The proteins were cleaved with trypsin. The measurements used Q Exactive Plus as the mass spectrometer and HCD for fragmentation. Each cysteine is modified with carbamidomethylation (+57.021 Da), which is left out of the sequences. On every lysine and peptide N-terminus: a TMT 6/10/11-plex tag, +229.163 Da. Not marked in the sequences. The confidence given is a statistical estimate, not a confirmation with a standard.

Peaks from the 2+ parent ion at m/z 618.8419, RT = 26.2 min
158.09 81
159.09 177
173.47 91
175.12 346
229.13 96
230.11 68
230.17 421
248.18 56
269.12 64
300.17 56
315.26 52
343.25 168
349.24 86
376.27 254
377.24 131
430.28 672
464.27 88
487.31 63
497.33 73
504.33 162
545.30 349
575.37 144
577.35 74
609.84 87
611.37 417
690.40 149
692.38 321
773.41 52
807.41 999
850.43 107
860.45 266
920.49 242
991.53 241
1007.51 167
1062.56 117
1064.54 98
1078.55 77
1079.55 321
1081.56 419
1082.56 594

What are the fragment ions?
- y1 +R, 175.12
- y4 +LAA, 430.28
- y5 +D, 545.30
- y7 +ID, 773.41
- y8 +S, 860.45
- b1 +F, 377.24
- b2 +S, 464.27
- b3 +I, 577.35
- b4 +D, 692.38
- b5 +D, 807.41
- b6 +L, 920.49
- b7 +A, 991.53
- b8 +A, 1062.56
- y1-NH3, 158.09
- y2-NH3, 229.13
- y3-NH3, 300.17
- a1, 349.24
- p-H2O^2, 609.84
- cleaved tag, 230.17

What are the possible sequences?
FSIDDLAAR
Reliability: 0.99
Lower-ranked matches: none in contention
Another precursor seems to contribute: IPGNPGNSITQEWCDAQK (4+, m/z 619.07): y1 376.27, b3 497.33, y2 504.33, y3 575.37, b4 611.37, y4 690.40, y5 850.43